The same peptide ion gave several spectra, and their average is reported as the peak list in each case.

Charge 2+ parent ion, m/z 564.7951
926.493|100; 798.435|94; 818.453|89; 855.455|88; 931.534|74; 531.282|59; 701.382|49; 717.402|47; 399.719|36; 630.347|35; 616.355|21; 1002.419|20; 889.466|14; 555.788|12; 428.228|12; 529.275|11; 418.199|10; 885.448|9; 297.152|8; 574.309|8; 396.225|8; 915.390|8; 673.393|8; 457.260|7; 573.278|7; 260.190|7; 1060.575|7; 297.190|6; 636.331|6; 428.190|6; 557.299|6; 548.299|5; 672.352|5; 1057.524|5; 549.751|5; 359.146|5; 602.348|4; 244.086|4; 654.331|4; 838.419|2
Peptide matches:
- AMAGPAVLNER [99%]
Modified residues: none
Formula: C47H81N15O15S
Calculated mass: 1127.5757 Da
Residues whose order the peaks leave open: N9-R11
Fragment annotation:
mz,ion
244.09,internal NE
297.15,internal AGPA
399.72,y7++
418.20,y3
428.19,b5
428.23,y8++
529.28,y10++
531.28,y4
555.79,precursor-H2O++
630.35,y5
701.38,y6
798.44,y7
838.42,y8-NH3
855.46,y8
926.49,y9
1057.52,y10

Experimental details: The sample was taken from Zea mays. Frag. method: CID.